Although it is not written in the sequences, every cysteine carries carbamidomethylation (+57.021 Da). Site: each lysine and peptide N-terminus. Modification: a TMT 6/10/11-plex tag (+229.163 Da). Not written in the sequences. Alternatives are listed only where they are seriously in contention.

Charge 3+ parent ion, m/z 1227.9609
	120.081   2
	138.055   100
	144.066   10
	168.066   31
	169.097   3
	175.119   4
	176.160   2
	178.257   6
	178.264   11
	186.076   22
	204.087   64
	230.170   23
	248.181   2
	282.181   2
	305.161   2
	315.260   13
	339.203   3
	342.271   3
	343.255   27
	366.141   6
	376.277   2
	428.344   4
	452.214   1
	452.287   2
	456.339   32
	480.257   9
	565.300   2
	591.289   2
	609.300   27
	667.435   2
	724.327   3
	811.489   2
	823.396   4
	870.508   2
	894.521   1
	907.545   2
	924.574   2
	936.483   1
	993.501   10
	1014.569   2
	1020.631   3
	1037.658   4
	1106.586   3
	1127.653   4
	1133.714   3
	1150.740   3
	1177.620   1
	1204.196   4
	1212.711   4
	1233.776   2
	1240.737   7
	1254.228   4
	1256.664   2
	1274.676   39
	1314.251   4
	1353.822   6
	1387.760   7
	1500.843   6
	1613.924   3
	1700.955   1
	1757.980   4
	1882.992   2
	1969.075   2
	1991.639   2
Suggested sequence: ILPN(HexNAc3Hex4)GSLLLPAIGIVDEGTFR
ID confidence: 90%
Share of listed intensity explained: 89%; Stretches of unproven order: P3-N4, G18-F20
Peak identities: [(138.055, "oxonium HexNAc fragment"), (204.087, "oxonium HexNAc"), (1274.676, "y12"), (456.339, "b2"), (168.066, "oxonium HexNAc-2H2O"), (343.255, "b1"), (609.300, "y5"), (230.170, "whole tag"), (186.076, "oxonium HexNAc-H2O"), (315.260, "a1"), (993.501, "y9"), (144.066, "oxonium HexNAc fragment"), (480.257, "y4"), (1387.760, "y13"), (1500.843, "y14"), (366.141, "oxonium HexHexNAc"), (823.396, "y7"), (1037.658, "b8"), (1212.711, "Y0++"), (428.344, "a2"), (1757.980, "y17"), (1314.251, "Y1++"), (175.119, "y1"), (1106.586, "y10"), (724.327, "y6"), (339.203, "internal PAIG"), (169.097, "internal PA"), (1150.740, "b9"), (1020.631, "b8-NH3"), (1133.714, "b9-NH3"), (1613.924, "y15"), (452.287, "internal PAIGI"), (907.545, "b7-NH3"), (924.574, "b7"), (120.081, "immonium F"), (1969.075, "y19"), (591.289, "y5-H2O"), (811.489, "b6"), (667.435, "b4"), (282.181, "internal LPA"), (305.161, "y2-NH3"), (1256.664, "y12-H2O"), (936.483, "y8"), (1177.620, "y11"), (1700.955, "y16")]

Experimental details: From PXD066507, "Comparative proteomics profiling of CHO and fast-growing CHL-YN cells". Taxon: Cricetulus griseus. Sample details: tmt channels: CHO-K1-IgG cells, CHL-YN-IgG cells, lung tissue (triplicates); fraction: 24. Proteolysis was carried out with trypsin. The spectra come from Orbitrap Fusion Lumos, and fragmentation was by HCD.